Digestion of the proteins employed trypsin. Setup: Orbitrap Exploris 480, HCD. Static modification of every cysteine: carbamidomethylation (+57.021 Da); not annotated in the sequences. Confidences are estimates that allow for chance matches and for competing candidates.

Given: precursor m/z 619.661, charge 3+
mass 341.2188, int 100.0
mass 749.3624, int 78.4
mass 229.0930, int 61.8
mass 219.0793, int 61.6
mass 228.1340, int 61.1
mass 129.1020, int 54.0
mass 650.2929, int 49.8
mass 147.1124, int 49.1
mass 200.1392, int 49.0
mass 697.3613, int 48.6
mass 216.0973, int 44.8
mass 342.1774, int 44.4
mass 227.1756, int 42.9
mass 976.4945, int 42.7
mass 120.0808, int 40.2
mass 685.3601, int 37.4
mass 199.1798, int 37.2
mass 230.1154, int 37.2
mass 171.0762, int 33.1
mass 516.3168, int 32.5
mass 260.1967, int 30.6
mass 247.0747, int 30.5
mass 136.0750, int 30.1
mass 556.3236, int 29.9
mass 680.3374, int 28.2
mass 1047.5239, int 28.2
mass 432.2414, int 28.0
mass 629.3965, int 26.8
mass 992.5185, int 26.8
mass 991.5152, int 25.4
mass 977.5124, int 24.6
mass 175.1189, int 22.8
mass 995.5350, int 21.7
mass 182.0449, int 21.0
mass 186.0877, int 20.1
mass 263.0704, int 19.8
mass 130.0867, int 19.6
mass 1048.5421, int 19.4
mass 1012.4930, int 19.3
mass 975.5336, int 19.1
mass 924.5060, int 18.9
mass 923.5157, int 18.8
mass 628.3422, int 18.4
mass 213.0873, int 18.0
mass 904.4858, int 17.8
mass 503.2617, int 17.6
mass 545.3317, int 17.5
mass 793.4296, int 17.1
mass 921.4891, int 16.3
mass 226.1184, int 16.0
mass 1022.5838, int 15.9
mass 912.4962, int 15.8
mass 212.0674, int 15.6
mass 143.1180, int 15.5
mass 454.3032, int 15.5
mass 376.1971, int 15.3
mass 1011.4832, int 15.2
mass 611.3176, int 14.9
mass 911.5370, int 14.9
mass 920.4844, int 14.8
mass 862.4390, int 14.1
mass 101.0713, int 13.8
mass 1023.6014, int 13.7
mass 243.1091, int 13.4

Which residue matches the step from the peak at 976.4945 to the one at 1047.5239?
The gap equals 71.0294 and corresponds to alanine (A), which has a residue mass of 71.0371.

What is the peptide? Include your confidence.
NNLLGNALANIVM(ox)ANGNK (near certain, 99%)

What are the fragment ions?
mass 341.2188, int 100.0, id int NLL
mass 749.3624, int 78.4, id y_7
mass 229.0930, int 61.8, id b_2
mass 219.0793, int 61.6, id ?
mass 228.1340, int 61.1, id ?
mass 129.1020, int 54.0, id y_1-18
mass 650.2929, int 49.8, id y_6
mass 147.1124, int 49.1, id y_1
mass 200.1392, int 49.0, id ?
mass 697.3613, int 48.6, id b_7
mass 216.0973, int 44.8, id ?
mass 342.1774, int 44.4, id b_3
mass 227.1756, int 42.9, id ?
mass 976.4945, int 42.7, id y_9
mass 120.0808, int 40.2, id ?
mass 685.3601, int 37.4, id y_7-64
mass 199.1798, int 37.2, id ?
mass 230.1154, int 37.2, id ?
mass 171.0762, int 33.1, id ?
mass 516.3168, int 32.5, id ?
mass 260.1967, int 30.6, id ?
mass 247.0747, int 30.5, id ?
mass 136.0750, int 30.1, id ?
mass 556.3236, int 29.9, id ?
mass 680.3374, int 28.2, id b_7-17
mass 1047.5239, int 28.2, id y_10
mass 432.2414, int 28.0, id ?
mass 629.3965, int 26.8, id ?
mass 992.5185, int 26.8, id ?
mass 991.5152, int 25.4, id ?
mass 977.5124, int 24.6, id b_10-18
mass 175.1189, int 22.8, id ?
mass 995.5350, int 21.7, id b_10
mass 182.0449, int 21.0, id ?
mass 186.0877, int 20.1, id ?
mass 263.0704, int 19.8, id ?
mass 130.0867, int 19.6, id y_1-17
mass 1048.5421, int 19.4, id ?
mass 1012.4930, int 19.3, id ?
mass 975.5336, int 19.1, id ?
mass 924.5060, int 18.9, id ?
mass 923.5157, int 18.8, id ?
mass 628.3422, int 18.4, id ?
mass 213.0873, int 18.0, id ?
mass 904.4858, int 17.8, id ?
mass 503.2617, int 17.6, id y_5
mass 545.3317, int 17.5, id ?
mass 793.4296, int 17.1, id b_8-17
mass 921.4891, int 16.3, id ?
mass 226.1184, int 16.0, id ?
mass 1022.5838, int 15.9, id ?
mass 912.4962, int 15.8, id y_9-64
mass 212.0674, int 15.6, id b_2-17
mass 143.1180, int 15.5, id ?
mass 454.3032, int 15.5, id ?
mass 376.1971, int 15.3, id ?
mass 1011.4832, int 15.2, id ?
mass 611.3176, int 14.9, id ?
mass 911.5370, int 14.9, id ?
mass 920.4844, int 14.8, id ?
mass 862.4390, int 14.1, id y_8
mass 101.0713, int 13.8, id ?
mass 1023.6014, int 13.7, id ?
mass 243.1091, int 13.4, id int GNA